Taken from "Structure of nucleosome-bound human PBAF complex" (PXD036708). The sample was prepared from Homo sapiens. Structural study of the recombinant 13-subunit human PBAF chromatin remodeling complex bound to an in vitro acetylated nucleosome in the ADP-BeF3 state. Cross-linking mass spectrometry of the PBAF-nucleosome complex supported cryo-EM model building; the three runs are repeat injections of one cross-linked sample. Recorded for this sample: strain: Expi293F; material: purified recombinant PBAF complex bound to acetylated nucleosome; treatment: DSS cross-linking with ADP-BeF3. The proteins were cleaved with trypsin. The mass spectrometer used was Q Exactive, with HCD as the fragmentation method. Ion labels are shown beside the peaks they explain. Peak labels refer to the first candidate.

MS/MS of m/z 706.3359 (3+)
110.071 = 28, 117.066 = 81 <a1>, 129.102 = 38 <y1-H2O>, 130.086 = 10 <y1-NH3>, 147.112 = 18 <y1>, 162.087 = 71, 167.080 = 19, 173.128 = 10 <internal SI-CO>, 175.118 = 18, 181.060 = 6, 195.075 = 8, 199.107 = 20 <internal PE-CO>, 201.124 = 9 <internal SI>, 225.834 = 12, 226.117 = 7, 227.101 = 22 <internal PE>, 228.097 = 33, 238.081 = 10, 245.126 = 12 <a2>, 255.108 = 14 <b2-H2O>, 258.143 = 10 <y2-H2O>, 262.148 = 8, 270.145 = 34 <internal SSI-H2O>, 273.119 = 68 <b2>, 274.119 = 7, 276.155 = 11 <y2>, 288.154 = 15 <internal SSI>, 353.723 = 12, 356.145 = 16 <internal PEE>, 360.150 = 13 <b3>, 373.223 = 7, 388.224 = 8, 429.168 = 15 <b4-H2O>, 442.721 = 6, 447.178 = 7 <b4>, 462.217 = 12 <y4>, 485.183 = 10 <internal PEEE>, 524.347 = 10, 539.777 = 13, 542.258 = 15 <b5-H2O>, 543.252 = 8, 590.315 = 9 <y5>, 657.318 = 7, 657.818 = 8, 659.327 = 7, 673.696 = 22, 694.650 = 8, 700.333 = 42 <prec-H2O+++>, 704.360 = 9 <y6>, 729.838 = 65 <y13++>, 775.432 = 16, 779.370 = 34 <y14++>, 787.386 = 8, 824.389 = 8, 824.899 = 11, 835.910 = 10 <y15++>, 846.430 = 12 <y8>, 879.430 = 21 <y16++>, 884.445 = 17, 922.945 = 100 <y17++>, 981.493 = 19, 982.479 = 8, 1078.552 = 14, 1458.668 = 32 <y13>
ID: (cam)-SQSSIVPEEEQAANKGEEK [leaning, 70%] or something else [doubtful, 30%]
Neutral mass: 2115.986 Da